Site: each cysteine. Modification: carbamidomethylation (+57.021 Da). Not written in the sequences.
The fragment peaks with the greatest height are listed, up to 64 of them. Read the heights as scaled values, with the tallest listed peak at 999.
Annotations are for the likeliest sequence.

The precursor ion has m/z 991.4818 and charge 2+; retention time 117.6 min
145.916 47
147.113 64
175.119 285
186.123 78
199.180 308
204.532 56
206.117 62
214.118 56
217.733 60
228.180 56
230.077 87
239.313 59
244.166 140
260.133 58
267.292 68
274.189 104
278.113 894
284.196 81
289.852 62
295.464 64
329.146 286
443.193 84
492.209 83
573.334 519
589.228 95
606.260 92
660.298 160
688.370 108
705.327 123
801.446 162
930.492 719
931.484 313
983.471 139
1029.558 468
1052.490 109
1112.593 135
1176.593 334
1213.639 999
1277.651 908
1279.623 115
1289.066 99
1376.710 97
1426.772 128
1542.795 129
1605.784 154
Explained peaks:
  175.12 y1 +R
  274.19 y2 +V
  573.33 y5 +EAV
  688.37 y6 +D
  801.45 y7 +I
  930.49 y8 +E
  1029.56 y9 +V
  1176.59 y10 +M[+15.9949]
  1277.65 y11 +T
  1376.71 y12 +V
  1605.78 y14 +DN
  278.11 b2 +YN
  492.21 b4 +VD
  606.26 b5 +N
  705.33 b6 +V
  1052.49 b9 +TM[+15.9949]V
  1112.59 y10-CH4SO
  1213.64 y11-CH4SO
  589.23 b5-NH3
  186.12 internal-NV-CO
  214.12 internal-NV
  230.08 internal-DN
  329.15 internal-NVD
  443.19 internal-NVDN
Best match: YNVDNVTM[+15.9949]VEIDEAVVR
Chance of being right: 99%
PTMs: oxidation on M8; Precursor mass error: +1.4 ppm; Explained intensity: 75%; Backbone bonds with an ion: 13 of 16; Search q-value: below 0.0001; From protein: S-adenosylmethionine decarboxylase proenzyme (speE, Q6MHD4); Protein positions: 238-254

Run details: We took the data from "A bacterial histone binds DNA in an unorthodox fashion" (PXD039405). Enzyme: trypsin. Spectra were acquired by HCD fragmentation.